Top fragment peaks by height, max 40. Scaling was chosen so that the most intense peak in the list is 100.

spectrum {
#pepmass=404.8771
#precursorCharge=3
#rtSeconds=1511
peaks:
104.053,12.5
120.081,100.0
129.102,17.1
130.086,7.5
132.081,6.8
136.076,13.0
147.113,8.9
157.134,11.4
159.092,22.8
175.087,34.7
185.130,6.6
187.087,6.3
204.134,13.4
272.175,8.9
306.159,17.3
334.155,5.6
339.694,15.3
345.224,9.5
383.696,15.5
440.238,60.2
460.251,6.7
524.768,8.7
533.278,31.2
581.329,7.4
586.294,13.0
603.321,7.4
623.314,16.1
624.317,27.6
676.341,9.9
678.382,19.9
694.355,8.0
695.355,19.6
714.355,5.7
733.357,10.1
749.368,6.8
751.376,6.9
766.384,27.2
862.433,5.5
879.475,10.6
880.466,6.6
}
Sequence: FWLYRNEGK
Reliability: 0.99
Calculated mass: 1211.6087 Da
Precursor mass error: +0.6 ppm
Cleavages seen: 6 of 8
Neutral mass: 1211.609 Da
Residues whose order the peaks leave open: R5-E7
Matched peaks: 120.081 is Imm-F | 129.102 is y1-H2O | 130.086 is y1-NH3 | 136.076 is Imm-Y | 147.113 is y1 | 159.092 is Imm-W | 204.134 is y2 | 306.159 is a2 | 334.155 is b2 | 383.696 is y6 2+ | 440.238 is y7 2+ | 524.768 is y8-NH3 2+ | 533.278 is y8 2+ | 586.294 is y5-NH3 | 603.321 is y5 | 766.384 is y6 | 862.433 is b6-H2O | 879.475 is y7

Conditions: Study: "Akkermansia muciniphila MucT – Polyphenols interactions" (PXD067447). The sample derives from Akkermansia muciniphila ATCC BAA-835. Sample conditions: strain: MucT (ATCC BAA-835); material: cells; medium: basal medium; treatment: vehicle control; time: 12 h. Peptides were generated by digestion with trypsin. Fragmentation by HCD; spectra measured on Orbitrap Exploris 480.